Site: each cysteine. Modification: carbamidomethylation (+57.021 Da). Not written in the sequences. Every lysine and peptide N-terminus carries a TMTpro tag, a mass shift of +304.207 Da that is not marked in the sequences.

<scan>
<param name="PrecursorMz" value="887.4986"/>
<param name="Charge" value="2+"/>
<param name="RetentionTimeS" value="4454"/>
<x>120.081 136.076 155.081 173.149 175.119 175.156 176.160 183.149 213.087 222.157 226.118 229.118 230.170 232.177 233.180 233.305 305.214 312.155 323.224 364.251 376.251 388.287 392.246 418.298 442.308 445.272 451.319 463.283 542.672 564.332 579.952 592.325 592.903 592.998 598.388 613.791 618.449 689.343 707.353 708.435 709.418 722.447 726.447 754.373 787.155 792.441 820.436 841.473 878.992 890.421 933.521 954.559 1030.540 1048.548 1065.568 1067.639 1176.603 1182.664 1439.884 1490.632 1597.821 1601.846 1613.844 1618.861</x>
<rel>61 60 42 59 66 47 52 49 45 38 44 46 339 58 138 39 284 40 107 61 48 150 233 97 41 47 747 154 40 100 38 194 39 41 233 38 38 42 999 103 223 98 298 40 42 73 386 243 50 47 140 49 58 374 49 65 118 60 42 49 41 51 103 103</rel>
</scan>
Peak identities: 451.319 is y1 | 598.388 is y2 | 726.447 is y3 | 841.473 is y4 | 954.559 is y5 | 1067.639 is y6 | 1182.664 is y7 | 392.246 is b1 | 463.283 is b2 | 592.325 is b3 | 707.353 is b4 | 820.436 is b5 | 933.521 is b6 | 1048.548 is b7 | 1176.603 is b8 | 708.435 is y3-H2O | 709.418 is y3-NH3 | 445.272 is b2-H2O | 689.343 is b4-H2O | 1030.540 is b7-H2O | 364.251 is a1 | 564.332 is a3 | 792.441 is a5 | 878.992 is prec-NH3 2+ | 229.118 is int(DL) | 120.081 is imm F | 305.214 is intact tag
Top candidate: SAEDLLDQFK
Confidence: 99%
Elemental formula: C67[13C]14H130N14[15N]4O25
Calculated monoisotopic mass: 1772.9806 Da
Mass error: +1.2 ppm
Measured neutral mass: 1772.983 Da
Order taken from the database: none

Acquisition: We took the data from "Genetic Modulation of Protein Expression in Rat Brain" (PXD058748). The sample comes from Rattus norvegicus. Sample details: material: whole brain. Proteolysis: trypsin. Precursors were fragmented using HCD; instrument: Orbitrap Fusion.